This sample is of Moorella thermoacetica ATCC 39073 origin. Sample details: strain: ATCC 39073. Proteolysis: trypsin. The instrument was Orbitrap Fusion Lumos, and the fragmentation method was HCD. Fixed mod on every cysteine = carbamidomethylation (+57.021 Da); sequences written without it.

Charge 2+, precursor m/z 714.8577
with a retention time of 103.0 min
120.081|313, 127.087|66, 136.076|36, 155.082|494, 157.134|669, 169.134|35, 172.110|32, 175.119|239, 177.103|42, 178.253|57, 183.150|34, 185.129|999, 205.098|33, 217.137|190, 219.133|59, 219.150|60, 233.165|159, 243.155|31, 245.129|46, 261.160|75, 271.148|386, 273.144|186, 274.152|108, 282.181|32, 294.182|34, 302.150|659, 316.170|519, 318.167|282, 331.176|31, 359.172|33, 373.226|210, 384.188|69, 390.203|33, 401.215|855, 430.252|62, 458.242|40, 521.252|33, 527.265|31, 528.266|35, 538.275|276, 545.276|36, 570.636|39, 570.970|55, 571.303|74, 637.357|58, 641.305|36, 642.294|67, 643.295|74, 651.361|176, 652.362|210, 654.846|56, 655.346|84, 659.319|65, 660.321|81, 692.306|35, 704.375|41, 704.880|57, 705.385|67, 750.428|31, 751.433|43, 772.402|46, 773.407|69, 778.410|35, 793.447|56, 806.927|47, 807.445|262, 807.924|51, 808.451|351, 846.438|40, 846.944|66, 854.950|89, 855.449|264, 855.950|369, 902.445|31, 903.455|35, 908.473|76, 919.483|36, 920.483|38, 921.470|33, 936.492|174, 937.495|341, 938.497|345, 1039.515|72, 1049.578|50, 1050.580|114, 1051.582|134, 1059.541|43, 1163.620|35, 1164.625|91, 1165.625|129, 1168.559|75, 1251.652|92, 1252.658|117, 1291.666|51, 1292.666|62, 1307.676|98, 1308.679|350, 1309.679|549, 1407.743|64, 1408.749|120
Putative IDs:
- LFEMDGVTLEFK 90%
Formula: C66H101N13O20S
Fragment assignments:
F immonium	120.081
a2	233.165
b2	261.160
y2	294.182
b3	390.203
y5	637.357
y7	793.447
y8	908.473
y9	1039.515
y10	1168.559